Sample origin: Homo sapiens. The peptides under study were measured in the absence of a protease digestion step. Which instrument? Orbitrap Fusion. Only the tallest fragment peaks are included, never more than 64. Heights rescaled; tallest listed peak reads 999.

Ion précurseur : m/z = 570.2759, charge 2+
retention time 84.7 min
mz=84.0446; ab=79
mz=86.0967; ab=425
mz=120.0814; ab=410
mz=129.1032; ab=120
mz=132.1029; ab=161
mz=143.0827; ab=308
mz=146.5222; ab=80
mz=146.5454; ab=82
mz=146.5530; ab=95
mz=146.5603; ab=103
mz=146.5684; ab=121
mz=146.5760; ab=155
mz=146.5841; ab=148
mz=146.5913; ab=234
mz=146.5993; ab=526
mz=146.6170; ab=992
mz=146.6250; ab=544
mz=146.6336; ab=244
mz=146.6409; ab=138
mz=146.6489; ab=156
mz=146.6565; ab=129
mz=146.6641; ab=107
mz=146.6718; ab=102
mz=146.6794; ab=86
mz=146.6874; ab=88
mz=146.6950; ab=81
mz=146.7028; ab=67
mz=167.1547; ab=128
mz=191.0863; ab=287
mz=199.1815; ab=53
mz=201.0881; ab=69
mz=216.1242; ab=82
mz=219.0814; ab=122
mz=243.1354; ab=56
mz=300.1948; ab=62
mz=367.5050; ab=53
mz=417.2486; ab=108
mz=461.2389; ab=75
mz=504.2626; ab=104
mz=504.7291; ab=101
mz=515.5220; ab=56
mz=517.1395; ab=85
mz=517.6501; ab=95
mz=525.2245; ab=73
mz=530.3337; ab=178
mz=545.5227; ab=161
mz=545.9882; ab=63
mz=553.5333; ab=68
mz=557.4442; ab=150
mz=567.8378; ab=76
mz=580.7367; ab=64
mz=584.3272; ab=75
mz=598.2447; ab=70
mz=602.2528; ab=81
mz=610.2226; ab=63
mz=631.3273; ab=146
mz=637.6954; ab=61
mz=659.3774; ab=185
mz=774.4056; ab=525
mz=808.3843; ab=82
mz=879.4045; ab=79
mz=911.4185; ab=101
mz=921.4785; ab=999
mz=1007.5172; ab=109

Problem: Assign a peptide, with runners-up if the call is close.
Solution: SMFDEIREI
Certainty: 0.99

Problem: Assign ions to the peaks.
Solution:
y1+	132.1029
y3+	417.2486
y4+	530.3337
y5+	659.3774
y6+	774.4056
y7+	921.4785
y7++	461.2389
b2+	219.0814
b5+	610.2226
b7+	879.4045
b8++	504.7291
y2-H2O+	243.1354
a2+	191.0863
imm E-H2O	84.0446
imm L/I	86.0967
imm F	120.0814

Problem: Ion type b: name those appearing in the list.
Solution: b2, b5, b7 and b8.

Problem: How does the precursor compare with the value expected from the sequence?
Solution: Theory gives m/z 570.2737; the error is then +3.8 ppm.

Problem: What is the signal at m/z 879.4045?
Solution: The peak at m/z 879.4045 is assigned to b7+, which represents the first 7 residues (SMFDEIR), charge 1+.